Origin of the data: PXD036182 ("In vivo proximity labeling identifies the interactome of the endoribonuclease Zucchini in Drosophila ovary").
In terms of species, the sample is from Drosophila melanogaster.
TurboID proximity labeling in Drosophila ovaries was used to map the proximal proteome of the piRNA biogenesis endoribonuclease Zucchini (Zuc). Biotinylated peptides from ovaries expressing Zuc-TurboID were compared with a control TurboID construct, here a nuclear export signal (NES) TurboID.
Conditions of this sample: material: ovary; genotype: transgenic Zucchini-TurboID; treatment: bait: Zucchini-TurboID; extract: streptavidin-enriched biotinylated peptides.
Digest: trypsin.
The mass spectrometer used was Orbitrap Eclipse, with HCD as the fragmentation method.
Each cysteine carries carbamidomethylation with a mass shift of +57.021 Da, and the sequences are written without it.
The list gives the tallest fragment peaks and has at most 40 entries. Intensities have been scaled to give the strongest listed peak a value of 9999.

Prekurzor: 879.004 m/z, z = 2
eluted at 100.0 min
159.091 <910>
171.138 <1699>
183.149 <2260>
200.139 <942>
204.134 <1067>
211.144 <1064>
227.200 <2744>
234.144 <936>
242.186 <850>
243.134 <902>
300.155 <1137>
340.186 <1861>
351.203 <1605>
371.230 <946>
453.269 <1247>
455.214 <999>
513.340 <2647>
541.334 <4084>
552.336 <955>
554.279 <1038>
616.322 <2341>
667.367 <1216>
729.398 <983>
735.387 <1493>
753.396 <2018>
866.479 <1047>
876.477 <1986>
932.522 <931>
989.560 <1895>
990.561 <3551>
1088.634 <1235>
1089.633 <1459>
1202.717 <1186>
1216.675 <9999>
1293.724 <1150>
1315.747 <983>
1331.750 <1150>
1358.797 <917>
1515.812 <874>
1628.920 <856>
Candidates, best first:
1. KLEAVPFFFTLIFGK	99%
Modifications: none | Theoretical neutral mass: 1755.9964 Da | Matched intensity: 43% | Backbone bonds with an ion: 9 of 14 | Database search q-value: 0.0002 | Neutral mass: 1755.993 Da | Order not fixed by the main ion series: P6-F8, F9-L11, G14-K15
Peak identities: y10 (1216.68), b5 (541.33), a5 (513.34), int. PFFFTL (753.40), y3 (351.20), b11 (1293.72), int. EAV (300.16), y2 (204.13), y11 (1315.75), b3 (371.23), b8 (932.52), y13 (1515.81), y14 (1628.92), b2 (242.19)